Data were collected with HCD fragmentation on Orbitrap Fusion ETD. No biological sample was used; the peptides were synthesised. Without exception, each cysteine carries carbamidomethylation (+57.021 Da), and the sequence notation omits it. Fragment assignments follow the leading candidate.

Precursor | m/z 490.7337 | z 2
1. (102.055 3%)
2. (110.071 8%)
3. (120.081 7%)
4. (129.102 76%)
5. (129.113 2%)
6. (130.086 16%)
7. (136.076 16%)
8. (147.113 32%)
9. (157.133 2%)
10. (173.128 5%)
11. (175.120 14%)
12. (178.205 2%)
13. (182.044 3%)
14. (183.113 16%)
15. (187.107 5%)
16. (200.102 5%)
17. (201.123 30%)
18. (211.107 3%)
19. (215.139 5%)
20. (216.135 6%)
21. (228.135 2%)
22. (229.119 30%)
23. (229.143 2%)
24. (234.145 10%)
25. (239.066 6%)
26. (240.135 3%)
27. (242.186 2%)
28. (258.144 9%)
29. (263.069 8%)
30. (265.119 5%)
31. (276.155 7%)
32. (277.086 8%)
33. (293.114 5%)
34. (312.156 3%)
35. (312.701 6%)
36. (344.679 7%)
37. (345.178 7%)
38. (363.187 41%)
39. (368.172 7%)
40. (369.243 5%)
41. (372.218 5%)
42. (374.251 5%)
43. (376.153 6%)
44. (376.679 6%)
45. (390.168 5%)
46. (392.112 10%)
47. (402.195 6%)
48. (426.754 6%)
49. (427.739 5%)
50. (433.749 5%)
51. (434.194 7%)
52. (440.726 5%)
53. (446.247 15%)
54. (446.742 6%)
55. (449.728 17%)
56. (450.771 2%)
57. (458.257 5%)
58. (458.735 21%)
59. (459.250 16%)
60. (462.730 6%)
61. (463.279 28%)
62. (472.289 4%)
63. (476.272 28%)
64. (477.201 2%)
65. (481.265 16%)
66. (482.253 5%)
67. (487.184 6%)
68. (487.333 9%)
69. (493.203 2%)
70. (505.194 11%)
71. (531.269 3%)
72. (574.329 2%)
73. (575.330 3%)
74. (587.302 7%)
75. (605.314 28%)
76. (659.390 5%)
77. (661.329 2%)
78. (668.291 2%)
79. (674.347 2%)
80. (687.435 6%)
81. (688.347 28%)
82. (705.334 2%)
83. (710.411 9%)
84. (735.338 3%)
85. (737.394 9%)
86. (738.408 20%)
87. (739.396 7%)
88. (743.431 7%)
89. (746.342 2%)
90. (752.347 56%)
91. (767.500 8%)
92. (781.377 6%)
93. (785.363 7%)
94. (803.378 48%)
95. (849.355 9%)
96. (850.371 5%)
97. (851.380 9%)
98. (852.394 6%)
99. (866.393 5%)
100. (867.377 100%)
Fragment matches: 147.113 [y1+] | 276.155 [y2+] | 363.187 [y3+] | 476.272 [y4+] | 605.314 [y5+] | 752.347 [y6+] | 376.679 [y6++] | 867.377 [y7+] | 434.194 [y7++] | 229.119 [b2+] | 376.153 [b3+] | 505.194 [b4+] | 129.102 [y1-H2O+] | 130.086 [y1-NH3+] | 258.144 [y2-H2O+] | 345.178 [y3-H2O+] | 458.257 [y4-H2O+] | 459.250 [y4-NH3+] | 587.302 [y5-H2O+] | 688.347 [y6-CH4SO+] | 344.679 [y6-CH4SO++] | 803.378 [y7-CH4SO+] | 849.355 [y7-H2O+] | 402.195 [y7-CH4SO++] | 211.107 [b2-H2O+] | 312.156 [b3-CH4SO+] | 487.184 [b4-H2O+] | 201.123 [a2+] | 477.201 [a4+] | 458.735 [p-CH4SO++] | 263.069 [int(N[Deamidated]M[Oxidation])] | 277.086 [int(M[Oxidation]E)] | 390.168 [int(M[Oxidation]EL)] | 392.112 [int(N[Deamidated]M[Oxidation]E)] | 102.055 [Imm-E]
Peptide candidates:
- LN[Deamidated]M[Oxidation]ELSEK, probability 99%
Molecular formula: C40H69N9O17S; Monoisotopic mass: 979.4532 Da; Share of listed intensity explained: 62%; Cleavages seen: 7 of 7; Neutral mass: 979.453 Da